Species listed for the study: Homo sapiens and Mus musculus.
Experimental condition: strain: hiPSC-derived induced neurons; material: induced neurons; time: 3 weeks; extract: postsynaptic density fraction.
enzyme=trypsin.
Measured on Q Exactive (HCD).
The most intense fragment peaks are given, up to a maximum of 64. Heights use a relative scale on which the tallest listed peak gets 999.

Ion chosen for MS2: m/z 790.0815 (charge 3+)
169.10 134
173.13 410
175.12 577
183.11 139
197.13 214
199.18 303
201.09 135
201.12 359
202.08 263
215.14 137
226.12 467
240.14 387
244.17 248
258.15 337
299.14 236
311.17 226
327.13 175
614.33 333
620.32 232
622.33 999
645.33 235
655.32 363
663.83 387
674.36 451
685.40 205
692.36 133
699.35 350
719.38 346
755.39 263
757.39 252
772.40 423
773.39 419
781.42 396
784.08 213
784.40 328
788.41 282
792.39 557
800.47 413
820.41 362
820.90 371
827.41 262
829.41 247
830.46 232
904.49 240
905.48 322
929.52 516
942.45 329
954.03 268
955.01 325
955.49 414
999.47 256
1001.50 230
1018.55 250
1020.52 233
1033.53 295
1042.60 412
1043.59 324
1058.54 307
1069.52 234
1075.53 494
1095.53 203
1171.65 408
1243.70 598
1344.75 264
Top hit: VH(+57.02)YLEQQNKEIEAEIQALR
Posterior probability: 45%
Runners-up: (+57.02)-VHYLEQQNKEIEAEIQALR, probability 25%
Observed mass: 2367.223 Da
Fragment assignments, taking the likeliest candidate: 175.12 -> y1+, 655.32 -> b10-NH3++, 663.83 -> b10++, 699.35 -> b5+, 784.08 -> p-H2O+++, 784.40 -> p-NH3+++, 800.47 -> y7+, 820.41 -> b13++, 827.41 -> b6+, 929.52 -> y8+, 955.49 -> b7+, 1042.60 -> y9+, 1069.52 -> b8+, 1171.65 -> y10+